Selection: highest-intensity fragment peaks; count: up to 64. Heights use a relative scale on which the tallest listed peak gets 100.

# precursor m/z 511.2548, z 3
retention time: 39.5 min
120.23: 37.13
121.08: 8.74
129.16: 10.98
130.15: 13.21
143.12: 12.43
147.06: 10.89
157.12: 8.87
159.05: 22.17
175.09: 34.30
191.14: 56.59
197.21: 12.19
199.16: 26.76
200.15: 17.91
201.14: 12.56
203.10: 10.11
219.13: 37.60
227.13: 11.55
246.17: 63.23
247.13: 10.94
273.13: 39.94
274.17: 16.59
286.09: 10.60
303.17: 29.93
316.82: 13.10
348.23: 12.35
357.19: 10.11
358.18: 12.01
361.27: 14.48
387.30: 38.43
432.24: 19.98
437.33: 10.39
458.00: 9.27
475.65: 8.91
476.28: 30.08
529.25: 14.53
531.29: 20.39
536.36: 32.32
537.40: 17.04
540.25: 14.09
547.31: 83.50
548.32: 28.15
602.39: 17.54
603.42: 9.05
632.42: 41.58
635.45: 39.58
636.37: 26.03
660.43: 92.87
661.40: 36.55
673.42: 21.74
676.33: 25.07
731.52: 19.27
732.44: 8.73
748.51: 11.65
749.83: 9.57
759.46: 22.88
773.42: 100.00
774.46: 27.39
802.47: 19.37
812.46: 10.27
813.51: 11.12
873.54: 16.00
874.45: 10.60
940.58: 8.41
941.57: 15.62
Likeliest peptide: GRFDAIVPEDEQR - firm, 99%
Molecular formula: C65H102N20O23; Source protein: Methyltransferase, UbiE/COQ5 family protein (MSMEG_1049, A0QRA8); Position in protein: 61-73
What each peak is: y1 +R at 175.09 | y2 +Q at 303.17 | y3 +E at 432.24 | y5 +ED at 676.33 | y6 +P at 773.42 | y6^2+ at 387.30 | b3 +GRF at 361.27 | b4 +D at 476.28 | b6 +AI at 660.43 | b7 +V at 759.46 | y1-H2O at 157.12 | y4 or b5 at 547.31 | immonium F at 120.23 | b6 13C at 661.40 | y6 13C at 774.46

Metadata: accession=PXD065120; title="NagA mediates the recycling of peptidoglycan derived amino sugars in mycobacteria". Organism(s): Mycolicibacterium smegmatis. Recorded for this sample: material: whole cells; medium: Middlebrook 7H9; time: mid-exponential phase (OD600 0.8); genotype: wild type. Digested with trypsin. Instrument used: Orbitrap Fusion. Low-resolution MS/MS; allow 0.5 m/z on fragment masses.